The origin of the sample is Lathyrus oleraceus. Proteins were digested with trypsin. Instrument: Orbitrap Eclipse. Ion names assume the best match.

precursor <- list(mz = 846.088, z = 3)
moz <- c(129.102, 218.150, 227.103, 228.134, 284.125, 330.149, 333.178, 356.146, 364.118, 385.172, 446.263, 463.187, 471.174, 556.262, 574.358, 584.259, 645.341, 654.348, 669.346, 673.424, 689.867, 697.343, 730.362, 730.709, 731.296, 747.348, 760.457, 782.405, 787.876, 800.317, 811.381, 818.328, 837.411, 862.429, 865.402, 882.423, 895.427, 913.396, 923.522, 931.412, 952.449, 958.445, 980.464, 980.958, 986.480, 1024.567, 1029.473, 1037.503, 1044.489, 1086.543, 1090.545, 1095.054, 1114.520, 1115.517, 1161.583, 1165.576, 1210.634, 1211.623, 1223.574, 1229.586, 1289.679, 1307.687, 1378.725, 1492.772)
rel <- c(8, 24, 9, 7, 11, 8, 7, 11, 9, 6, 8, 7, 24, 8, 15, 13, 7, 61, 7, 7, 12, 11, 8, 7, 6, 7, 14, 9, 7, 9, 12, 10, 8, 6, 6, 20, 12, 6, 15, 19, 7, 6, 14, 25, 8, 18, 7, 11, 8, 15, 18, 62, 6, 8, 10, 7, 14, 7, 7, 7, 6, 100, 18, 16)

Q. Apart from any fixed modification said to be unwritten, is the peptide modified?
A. Yes, report oxidation on M3.

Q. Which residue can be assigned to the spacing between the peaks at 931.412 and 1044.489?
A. Difference 113.077, in line with leucine or isoleucine (L/I) (residue mass 113.084).

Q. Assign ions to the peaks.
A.
218.150	y_2+ +AK
333.178	y_3+ +D
446.263	y_4+ +L
574.358	y_5+ +K
673.424	y_6+ +V
760.457	y_7+ +S
923.522	y_8+ +Y
1024.567	y_9+ +T
1210.634	y_11+ +GE
1307.687	y_12+ +P
654.348	y_12++
1378.725	y_13+ +A
689.867	y_13++
1492.772	y_14+ +N
1095.054	y_20++
818.328	b_7+
931.412	b_8+ +L
1044.489	b_9+ +L
1229.586	b_11+ +NA
129.102	y_1-H2O+
1289.679	y_12-H2O+
645.341	y_12-H2O++
1086.543	y_20-NH3++
330.149	b_3-H2O+
800.317	b_7-H2O+
913.396	b_8-H2O+
1165.576	b_11-CH4SO+
227.103	int. PE
228.134	int. LN
284.125	int. PGE
356.146	int. PEE
385.172	int. PGET
471.174	int. PEED
584.259	int. PEEDL
697.343	int. PEEDLL

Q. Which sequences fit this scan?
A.
1. ISM[Oxidation]PEEDLLNAPGETYSVKLDAK (near certain)

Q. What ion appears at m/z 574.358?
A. m/z 574.358 is identified as y_5+, representing the last 5 residues (KLDAK), charge 1+.

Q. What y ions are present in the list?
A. y2, y3, y4, y5, y6, y7, y8, y9, y11, y12, y13, y14 and y20.

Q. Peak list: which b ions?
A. b7, b8, b9 and b11.